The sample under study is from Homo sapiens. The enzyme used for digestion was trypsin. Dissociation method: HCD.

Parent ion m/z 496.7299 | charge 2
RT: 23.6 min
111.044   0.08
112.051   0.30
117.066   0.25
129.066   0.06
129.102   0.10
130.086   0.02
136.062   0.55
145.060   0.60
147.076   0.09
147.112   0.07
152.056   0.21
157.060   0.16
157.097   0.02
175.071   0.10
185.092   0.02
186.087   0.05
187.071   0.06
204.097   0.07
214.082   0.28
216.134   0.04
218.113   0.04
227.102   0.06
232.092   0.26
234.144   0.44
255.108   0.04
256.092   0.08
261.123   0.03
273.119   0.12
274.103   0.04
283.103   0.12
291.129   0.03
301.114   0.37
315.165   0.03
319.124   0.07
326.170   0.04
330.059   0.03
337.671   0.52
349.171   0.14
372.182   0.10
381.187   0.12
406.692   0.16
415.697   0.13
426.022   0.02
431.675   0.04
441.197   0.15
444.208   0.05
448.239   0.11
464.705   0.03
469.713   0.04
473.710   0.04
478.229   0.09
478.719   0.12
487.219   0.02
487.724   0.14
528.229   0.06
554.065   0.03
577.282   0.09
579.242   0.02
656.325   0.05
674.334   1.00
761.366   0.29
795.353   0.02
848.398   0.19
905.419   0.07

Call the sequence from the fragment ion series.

Neutral mass 991.445 Da (precursor m/z 496.7299, 2+).

The y series goes from the C-terminus, and its starting value is water plus a proton (19.018):
y1 147.112: +128.094 = K
y2 234.144: +87.032 = S
y3 349.171: +115.027 = D
y4 448.239: +99.068 = V
y5 577.282: +129.043 = E
y6 674.334: +97.052 = P
y7 761.366: +87.032 = S
y8 848.398: +87.032 = S
y9 905.419: +57.021 = G
What is left from the last y ion to MH+: 87.03 = S

Beginning at a proton (1.007), read the b ions from the N-terminus:
b2 145.060: +144.053 = perhaps G + S (order unknown)
b3 232.092: +87.032 = S
b4 319.124: +87.032 = S

The matched peptide is SGSSPEVDSK, calculated mass 991.446 Da.

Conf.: high
Explained peaks:
a2 117.07
y1-H2O 129.10
y1-NH3 130.09
b2 145.06
int SS-CO 147.08
y1 147.11
int SS-H2O 157.06
int SP-CO 157.10
int SS 175.07
int SP 185.09
a3 204.10
b3-H2O 214.08
y2-H2O 216.13
int PE 227.10
b3 232.09
y2 234.14
a4 291.13
b4-H2O 301.11
b4 319.12
int PEV 326.17
y6++ 337.67
y3 349.17
y7-H2O++ 372.18
y7++ 381.19
y8-H2O++ 415.70
int PEVD 441.20
y9-H2O++ 444.21
y4 448.24
parent-H2O++ 487.72
int PEVDS 528.23
y5 577.28
y6-H2O 656.33
y6 674.33
y7 761.37
y8 848.40
y9 905.42